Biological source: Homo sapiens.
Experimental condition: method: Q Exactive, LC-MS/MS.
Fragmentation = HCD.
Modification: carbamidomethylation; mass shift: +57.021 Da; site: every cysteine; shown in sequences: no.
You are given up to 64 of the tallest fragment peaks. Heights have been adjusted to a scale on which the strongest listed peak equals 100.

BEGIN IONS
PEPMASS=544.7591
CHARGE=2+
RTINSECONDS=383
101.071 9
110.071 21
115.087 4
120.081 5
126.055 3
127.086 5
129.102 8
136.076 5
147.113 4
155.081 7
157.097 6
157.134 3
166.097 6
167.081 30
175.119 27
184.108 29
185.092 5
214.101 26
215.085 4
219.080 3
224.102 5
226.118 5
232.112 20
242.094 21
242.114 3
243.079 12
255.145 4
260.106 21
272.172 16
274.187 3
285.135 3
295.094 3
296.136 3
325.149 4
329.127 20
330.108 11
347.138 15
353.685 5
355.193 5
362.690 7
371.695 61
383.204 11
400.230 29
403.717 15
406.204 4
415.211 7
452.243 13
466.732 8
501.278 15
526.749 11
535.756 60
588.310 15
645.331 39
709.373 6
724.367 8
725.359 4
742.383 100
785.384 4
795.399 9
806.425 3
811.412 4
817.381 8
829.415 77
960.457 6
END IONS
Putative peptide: QMSPGSTPQR (0.95)
Formula: C43H73N15O16S
Bonds covered: 8 of 9
Source protein: Peroxisomal acyl-coenzyme A oxidase 2 (ACOX2, Q99424)
Protein positions: 459-468
Labelled peaks:
a1: 101.071
int(PG-CO): 127.086
int(PG): 155.081
int(SP-CO): 157.097
int(SP-H2O): 167.081
y1: 175.119
int(SP): 185.092
int(MS): 219.080
int(SPG-H2O): 224.102
int(PQ): 226.118
a2: 232.112
b2-H2O: 242.094
int(SPG): 242.114
b2-NH3: 243.079
b2: 260.106
b3-H2O: 329.127
b3-NH3: 330.108
b3: 347.138
y7-H2O++: 362.690
y7++: 371.695
y3-NH3: 383.204
y3: 400.230
y8-H2O++: 406.204
y8++: 415.211
y4: 501.278
p-H2O++: 535.756
y5: 588.310
y6: 645.331
y7-H2O: 724.367
y7-NH3: 725.359
y7: 742.383
y8-H2O: 811.412
y8: 829.415
y9: 960.457